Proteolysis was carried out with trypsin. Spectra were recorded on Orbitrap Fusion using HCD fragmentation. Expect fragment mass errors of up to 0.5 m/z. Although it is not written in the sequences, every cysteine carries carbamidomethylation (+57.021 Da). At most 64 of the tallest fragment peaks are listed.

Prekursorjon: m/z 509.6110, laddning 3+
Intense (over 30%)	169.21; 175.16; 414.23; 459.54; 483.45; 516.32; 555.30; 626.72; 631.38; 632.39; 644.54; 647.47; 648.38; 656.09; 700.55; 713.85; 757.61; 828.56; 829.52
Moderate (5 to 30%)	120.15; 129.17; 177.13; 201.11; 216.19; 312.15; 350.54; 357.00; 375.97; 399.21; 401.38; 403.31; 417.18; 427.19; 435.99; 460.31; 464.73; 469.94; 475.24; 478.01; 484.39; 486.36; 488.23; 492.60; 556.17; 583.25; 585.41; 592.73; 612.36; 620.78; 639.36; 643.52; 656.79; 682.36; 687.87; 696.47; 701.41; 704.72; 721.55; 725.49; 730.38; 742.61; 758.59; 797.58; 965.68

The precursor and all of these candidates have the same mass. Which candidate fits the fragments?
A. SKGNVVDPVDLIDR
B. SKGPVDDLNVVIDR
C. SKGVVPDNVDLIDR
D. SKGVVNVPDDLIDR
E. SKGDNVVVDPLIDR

Candidate A, SKGNVVDPVDLIDR. The b and y ions that match come to 14 for A, 6 for B, 9 for C, 7 for D and 8 for E.

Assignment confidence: 99%
Assignments:
y1+	175.16
y3+	403.31
y4+	516.32
y5+	631.38
y6+	730.38
y7++	414.23
b2+	216.19
b5+	486.36
b6+	585.41
b7+	700.55
b8+	797.58
b8++	399.21
b7-H2O+	682.36
y5+ isotope	632.39
b7+ isotope	701.41